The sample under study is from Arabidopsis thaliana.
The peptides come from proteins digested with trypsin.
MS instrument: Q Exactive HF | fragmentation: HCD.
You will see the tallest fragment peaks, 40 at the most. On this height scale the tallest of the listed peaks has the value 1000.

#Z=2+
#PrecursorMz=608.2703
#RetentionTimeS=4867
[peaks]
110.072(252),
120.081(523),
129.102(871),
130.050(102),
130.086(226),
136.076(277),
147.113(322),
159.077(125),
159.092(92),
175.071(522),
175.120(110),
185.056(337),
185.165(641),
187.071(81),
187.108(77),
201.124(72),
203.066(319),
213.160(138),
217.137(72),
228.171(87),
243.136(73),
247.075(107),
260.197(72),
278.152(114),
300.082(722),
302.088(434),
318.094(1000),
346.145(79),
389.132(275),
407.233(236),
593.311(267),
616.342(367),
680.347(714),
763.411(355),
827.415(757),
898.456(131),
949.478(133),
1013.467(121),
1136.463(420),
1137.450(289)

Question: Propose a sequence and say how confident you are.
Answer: DSDAFSWM(+15.99)LK
Confidence: 0.99
Other contenders: none

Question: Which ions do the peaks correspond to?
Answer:
imm(F) 120.081
y1-H2O 129.102
y1-NH3 130.086
y1 147.113
int(DA-CO) 159.077
imm(W) 159.092
a2 175.071
b2-H2O 185.056
int(DA) 187.071
b2 203.066
y2 260.197
b3-H2O 300.082
b3 318.094
b4 389.132
y3 407.233
y4 593.311
y5-CH4SO 616.342
y5 680.347
y6-CH4SO 763.411
y6 827.415
y7 898.456
y8-CH4SO 949.478
y8 1013.467

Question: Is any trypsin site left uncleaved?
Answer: None present.

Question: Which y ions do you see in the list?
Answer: y1, y2, y3, y4, y5, y6, y7 and y8.

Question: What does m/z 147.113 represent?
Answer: m/z 147.113 is y1: the last residue (K), charge 1+.

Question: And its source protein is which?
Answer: Elongator complex protein 1 (ELP1, Q9FNA4), residues 1305 to 1314; number of other genes with the same peptide: 4.